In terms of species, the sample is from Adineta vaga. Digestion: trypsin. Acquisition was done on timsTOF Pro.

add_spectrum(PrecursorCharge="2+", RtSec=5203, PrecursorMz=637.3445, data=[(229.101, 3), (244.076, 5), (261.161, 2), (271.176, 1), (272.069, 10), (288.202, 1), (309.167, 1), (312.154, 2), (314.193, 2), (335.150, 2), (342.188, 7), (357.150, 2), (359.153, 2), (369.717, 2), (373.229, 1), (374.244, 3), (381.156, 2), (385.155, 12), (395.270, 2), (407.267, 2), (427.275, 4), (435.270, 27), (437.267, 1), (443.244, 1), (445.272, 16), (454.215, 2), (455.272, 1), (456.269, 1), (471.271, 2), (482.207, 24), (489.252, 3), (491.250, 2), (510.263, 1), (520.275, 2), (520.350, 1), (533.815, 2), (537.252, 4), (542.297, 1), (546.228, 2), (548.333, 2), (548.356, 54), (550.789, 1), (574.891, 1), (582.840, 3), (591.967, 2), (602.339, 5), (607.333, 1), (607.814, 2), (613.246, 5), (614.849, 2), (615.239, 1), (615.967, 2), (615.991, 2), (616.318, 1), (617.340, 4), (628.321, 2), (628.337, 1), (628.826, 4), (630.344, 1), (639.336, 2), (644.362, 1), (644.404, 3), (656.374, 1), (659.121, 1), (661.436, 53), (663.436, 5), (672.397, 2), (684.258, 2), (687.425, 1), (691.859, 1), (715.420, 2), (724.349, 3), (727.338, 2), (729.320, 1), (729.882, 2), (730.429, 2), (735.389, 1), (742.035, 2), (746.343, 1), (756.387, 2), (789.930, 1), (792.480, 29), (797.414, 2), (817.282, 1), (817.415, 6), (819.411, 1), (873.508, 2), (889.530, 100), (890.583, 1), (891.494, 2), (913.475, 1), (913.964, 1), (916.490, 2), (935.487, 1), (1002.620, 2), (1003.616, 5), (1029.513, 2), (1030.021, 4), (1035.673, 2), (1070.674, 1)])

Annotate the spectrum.
288.202 [y2], 435.270 [y3], 548.356 [y4], 661.436 [y5], 792.480 [y6], 889.530 [y7], 445.272 [y7^2+], 1002.620 [y8], 272.069 [b2], 385.155 [b3], 482.207 [b4], 613.246 [b5], 271.176 [y2-NH3], 644.404 [y5-NH3], 244.076 [a2], 454.215 [a4], 628.337 [parent-H2O^2+], 628.826 [parent-NH3^2+], 229.101 [internal PM], 261.161 [internal IF], 374.244 [internal IIF], 602.339 [internal PMIIF], 715.420 [internal PMIIFL]

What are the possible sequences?
* (-18.01)-EC(+57.02)LPMIIFLR: probable

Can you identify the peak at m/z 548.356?
The signal at m/z 548.356 is annotated y4: the last 4 residues (IFLR), charge 1+.

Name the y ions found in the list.
y2, y3, y4, y5, y6, y7 and y8.

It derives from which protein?
40S ribosomal protein S4 (XAT740_LOCUS14318, A0A814IDW4, Adineta ricciae), residues 41 to 50; number of other genes with the same peptide: 7.